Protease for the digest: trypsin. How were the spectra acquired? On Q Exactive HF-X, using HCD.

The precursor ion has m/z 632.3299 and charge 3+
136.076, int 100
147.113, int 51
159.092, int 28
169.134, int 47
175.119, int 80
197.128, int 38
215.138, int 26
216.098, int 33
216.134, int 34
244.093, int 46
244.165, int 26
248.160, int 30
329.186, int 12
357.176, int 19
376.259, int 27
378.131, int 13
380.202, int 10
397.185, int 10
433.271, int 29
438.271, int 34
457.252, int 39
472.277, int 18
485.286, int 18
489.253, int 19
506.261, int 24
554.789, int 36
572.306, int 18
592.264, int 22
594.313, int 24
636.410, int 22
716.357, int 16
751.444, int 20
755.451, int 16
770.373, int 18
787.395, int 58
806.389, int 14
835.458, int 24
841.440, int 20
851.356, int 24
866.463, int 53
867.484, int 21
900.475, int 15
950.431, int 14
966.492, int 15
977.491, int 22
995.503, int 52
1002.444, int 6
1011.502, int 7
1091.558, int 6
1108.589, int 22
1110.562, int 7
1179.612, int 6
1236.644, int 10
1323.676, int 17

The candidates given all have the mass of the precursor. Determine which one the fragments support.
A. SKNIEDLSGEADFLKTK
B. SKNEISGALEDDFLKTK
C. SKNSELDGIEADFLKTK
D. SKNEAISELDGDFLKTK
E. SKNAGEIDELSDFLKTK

(B)
Matched b and y ions per candidate: 8 for A, 17 for B, 7 for C, 6 for D and 6 for E.

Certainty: 0.99
Fragment matches: 147.11 y1+; 216.10 internal SGA; 216.13 b2+; 244.09 internal NE; 248.16 y2+; 357.18 internal NEI; 376.26 y3+; 378.13 internal DDF; 489.25 y8-H2O++; 506.26 b10-H2O++; 554.79 y9++; 572.31 b5+; 636.41 y5+; 716.36 b7+; 751.44 y6+; 770.37 b8-NH3+; 787.40 b8+; 866.46 y7+; 900.48 b9+; 977.49 y8-H2O+; 995.50 y8+; 1011.50 b10-H2O+; 1091.56 y9-NH3+; 1108.59 y9+; 1179.61 y10+; 1236.64 y11+; 1323.68 y12+